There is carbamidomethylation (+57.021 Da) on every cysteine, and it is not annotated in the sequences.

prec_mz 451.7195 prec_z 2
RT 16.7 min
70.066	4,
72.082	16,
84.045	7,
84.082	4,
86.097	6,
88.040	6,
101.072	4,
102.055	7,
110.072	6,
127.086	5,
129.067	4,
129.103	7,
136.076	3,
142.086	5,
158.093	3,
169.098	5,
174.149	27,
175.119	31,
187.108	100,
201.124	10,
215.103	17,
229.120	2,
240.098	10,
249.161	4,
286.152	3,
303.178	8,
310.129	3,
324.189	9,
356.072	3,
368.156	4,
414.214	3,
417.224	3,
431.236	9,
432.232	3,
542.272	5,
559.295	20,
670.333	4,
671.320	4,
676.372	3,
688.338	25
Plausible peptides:
1) DVEQQQR, probability 0.99
Modifications: none | Chemical formula: C35H59N13O15 | Monoisotopic mass: 901.4254 Da | Precursor error: -1.0 ppm | Matched intensity: 70% | Bonds covered: 5 of 6 | Protein: GEO07775p1 (Dmel\CG11562, Q9VPN3) | Organism: Drosophila melanogaster | Order not shown by the fragments: D1-V2
Annotated peaks:
187.108 a2
175.119 y1
688.338 y5
559.295 y4
215.103 b2
72.082 V immonium
201.124 internal-VE-CO
431.236 y3
303.178 y2
84.045 E-H2O immonium
102.055 E immonium
88.040 a1
542.272 y4-NH3
101.072 Q immonium
670.333 y5-H2O
286.152 y2-NH3
414.214 y3-NH3
158.093 y1-NH3
229.120 internal-VE

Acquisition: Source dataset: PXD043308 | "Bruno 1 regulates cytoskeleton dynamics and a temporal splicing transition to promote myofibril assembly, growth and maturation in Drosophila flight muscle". Organism of origin: Drosophila melanogaster. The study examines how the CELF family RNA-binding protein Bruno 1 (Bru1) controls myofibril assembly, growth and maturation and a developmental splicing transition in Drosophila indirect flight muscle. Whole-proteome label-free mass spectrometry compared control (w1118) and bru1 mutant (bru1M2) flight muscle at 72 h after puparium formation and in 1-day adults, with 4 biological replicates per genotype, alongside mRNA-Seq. Experimental condition: material: flight muscle. The digestion used trypsin. The mass spectrometer used was Q Exactive HF, with HCD as the fragmentation method.